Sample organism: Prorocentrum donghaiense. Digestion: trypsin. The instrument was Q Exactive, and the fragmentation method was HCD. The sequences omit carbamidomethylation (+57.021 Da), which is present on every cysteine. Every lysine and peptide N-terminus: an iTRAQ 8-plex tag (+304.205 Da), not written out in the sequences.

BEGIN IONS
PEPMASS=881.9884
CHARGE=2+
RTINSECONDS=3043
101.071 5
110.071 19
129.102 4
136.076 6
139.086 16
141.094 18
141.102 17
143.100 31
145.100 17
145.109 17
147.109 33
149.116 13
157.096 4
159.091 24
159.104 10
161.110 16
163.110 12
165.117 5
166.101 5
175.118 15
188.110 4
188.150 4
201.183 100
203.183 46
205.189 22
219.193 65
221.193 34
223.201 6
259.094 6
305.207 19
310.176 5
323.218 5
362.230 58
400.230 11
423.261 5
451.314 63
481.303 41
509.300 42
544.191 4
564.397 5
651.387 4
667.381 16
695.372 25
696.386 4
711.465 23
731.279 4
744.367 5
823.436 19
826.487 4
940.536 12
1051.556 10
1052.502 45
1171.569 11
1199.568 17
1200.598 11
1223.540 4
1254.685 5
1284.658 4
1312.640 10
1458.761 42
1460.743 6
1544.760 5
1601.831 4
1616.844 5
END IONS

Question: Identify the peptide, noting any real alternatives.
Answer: GFWQGGDFIK
Confidence in the match: 99%

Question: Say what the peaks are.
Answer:
y1: 451.314
y2: 564.397
y3: 711.465
y4: 826.487
y6: 940.536
y8: 1254.685
b1: 362.230
b2: 509.300
b3: 695.372
b4: 823.436
b7: 1052.502
b8: 1199.568
b9: 1312.640
y7-NH3: 1051.556
a2: 481.303
a3: 667.381
a8: 1171.569
a9: 1284.658
imm. Q: 101.071
imm. W: 159.091

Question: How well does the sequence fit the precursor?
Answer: Since the calculated m/z is 881.9905, the error works out to -2.3 ppm.